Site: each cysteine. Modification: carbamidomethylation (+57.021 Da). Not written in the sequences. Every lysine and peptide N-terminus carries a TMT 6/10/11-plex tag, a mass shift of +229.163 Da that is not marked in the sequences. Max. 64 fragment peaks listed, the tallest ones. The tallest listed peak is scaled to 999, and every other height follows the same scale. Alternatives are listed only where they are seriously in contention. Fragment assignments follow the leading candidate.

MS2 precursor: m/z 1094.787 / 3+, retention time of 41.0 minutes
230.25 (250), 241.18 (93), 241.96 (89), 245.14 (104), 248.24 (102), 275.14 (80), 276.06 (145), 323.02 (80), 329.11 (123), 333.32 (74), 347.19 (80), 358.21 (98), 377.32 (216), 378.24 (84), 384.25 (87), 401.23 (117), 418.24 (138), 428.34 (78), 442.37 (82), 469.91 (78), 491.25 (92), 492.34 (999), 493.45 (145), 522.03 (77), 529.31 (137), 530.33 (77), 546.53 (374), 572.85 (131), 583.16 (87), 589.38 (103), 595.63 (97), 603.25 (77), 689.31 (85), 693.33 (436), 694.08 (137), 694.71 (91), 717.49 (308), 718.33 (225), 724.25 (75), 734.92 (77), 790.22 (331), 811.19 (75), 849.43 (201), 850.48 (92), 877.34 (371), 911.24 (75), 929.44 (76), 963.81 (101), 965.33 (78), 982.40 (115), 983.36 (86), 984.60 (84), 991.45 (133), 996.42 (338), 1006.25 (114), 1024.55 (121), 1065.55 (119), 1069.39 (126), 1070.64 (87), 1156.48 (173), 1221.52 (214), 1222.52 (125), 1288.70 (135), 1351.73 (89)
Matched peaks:
418.24,y3 +QDR
546.53,y4 +Q
693.33,y5 +F
347.19,y5^2
982.40,y8 +SSD
1069.39,y9 +S
1156.48,y10 +S
377.32,b1 +F
492.34,b2 +D
589.38,b3 +P
717.49,b4 +Q
877.34,b5 +C
991.45,b6 +N
1221.52,b8 +TE
401.23,y3-17
529.31,y4-17
965.33,y8-17
929.44,y16-18^2
849.43,a5 or y15-18^2
493.45,b2+i
983.36,y8+i
1222.52,b8+i
Interpretation: FDPQCNTEEGCDELAMSSSSDFQQDR - 0.99
Modifications: only the fixed ones; Formula: C129[13C]4H201N36[15N]O54S3; Monoisotopic mass: 3281.3386 Da; Explained intensity: 50%; Bond coverage: 13 of 25; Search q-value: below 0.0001; From protein: Zinc finger, ZZ-type with EF hand domain 1 (Zzef1, A0A140LJ04); Species: Mus musculus; Order not fixed by the main ion series: T7-E8, E9-M16, S19-D21, Q24-R26

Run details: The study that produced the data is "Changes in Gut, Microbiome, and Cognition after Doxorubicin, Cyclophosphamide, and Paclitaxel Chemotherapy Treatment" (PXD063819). The sample comes from Mus musculus. Protein digestion was performed with trypsin. Tandem mass spectra were obtained on Orbitrap Eclipse. Fragment tolerance: 0.5 m/z.